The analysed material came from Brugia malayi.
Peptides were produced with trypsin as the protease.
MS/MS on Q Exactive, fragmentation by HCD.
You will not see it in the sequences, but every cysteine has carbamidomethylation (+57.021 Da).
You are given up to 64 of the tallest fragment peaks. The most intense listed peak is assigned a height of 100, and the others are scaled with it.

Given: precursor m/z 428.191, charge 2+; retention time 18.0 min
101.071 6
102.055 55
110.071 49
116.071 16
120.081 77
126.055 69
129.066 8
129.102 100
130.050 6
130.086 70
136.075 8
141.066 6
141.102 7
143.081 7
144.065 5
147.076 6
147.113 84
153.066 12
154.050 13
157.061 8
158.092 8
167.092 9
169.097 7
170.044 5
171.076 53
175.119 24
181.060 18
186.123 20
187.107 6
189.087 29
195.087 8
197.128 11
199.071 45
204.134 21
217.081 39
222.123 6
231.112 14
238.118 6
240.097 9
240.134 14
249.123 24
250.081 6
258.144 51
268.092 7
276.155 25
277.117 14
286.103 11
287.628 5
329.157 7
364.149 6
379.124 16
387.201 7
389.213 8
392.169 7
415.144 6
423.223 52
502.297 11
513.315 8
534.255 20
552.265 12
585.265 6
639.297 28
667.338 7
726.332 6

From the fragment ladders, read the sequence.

The precursor, m/z 428.191 with charge state 2+, has neutral mass 854.367 Da.

For the y series, read from the C-terminus and start from water plus a proton (19.018):
y1 147.113: +128.095 = K
y2 276.155: +129.042 = E
y3 423.223: +147.068 = F
y4 552.265: +129.042 = E
y5 639.297: +87.032 = S
y6 726.332: +87.035 = S
From the last y ion up to MH+: 129.04 = E

The assignment is ESSEFEK, and calculation gives its mass as 854.366 Da.

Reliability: 99%
Assignments: [(102.055, "a1"), (120.081, "immonium F"), (129.102, "y1-H2O"), (130.086, "y1-NH3"), (147.113, "y1"), (189.087, "a2"), (199.071, "b2-H2O"), (217.081, "b2"), (249.123, "int. EF-CO"), (258.144, "y2-H2O"), (276.155, "y2"), (277.117, "int. EF"), (286.103, "b3-H2O"), (364.149, "int. SEF"), (415.144, "b4-H2O"), (423.223, "y3"), (534.255, "y4-H2O"), (552.265, "y4"), (639.297, "y5"), (726.332, "y6")]